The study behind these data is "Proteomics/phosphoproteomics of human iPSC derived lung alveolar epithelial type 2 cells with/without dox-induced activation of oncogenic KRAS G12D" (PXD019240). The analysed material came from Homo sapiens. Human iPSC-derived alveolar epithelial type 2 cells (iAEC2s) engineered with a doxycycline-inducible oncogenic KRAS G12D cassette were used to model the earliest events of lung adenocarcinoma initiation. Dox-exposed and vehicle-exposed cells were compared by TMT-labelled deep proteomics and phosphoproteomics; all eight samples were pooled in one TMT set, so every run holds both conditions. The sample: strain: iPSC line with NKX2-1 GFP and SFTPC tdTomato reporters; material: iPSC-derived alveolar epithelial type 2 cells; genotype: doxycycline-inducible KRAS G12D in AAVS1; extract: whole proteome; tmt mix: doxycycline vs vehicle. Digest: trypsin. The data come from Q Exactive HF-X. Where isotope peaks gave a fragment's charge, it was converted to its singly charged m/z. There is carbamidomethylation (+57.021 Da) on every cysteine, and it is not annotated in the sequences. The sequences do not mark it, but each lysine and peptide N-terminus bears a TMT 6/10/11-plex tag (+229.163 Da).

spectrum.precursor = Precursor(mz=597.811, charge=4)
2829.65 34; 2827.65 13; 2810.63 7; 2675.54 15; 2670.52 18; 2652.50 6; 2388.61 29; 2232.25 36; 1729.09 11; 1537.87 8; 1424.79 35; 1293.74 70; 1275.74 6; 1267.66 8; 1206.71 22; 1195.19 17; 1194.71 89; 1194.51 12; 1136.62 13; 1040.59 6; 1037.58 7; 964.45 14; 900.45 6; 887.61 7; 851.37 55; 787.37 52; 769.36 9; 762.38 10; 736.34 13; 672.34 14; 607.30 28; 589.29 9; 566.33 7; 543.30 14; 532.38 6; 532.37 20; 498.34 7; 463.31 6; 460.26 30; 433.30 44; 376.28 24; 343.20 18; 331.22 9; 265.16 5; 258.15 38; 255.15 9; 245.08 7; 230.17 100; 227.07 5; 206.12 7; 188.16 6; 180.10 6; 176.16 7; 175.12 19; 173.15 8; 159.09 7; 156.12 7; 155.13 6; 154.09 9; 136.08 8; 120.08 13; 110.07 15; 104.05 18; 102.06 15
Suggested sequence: TEM[Oxidation]EDLMSSKDDVGK (confident)
Formula: C91[13C]12H173N20[15N]3O36S2 | Share of listed intensity explained: 51% | Cleavages seen: 11 of 14 | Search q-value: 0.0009 | Taxon: Homo sapiens | Residues whose order the peaks leave open: S9-D12
Assignments: E immonium (102.06), M immonium (104.05), whole tag (230.17), b1 (331.22), y1 (376.28), y2 (433.30), b2 (460.26), y3 (532.37), b3-CH4SO (543.30), b3-H2O (589.29), b3 (607.30), b4-CH4SO (672.34), b4 (736.34), b5-CH4SO (787.37), b5 (851.37), b6-CH4SO (900.45), b6 (964.45), y7 (1206.71), y8-H2O (1275.74), y8 (1293.74), y9 (1424.79), y10 (1537.87)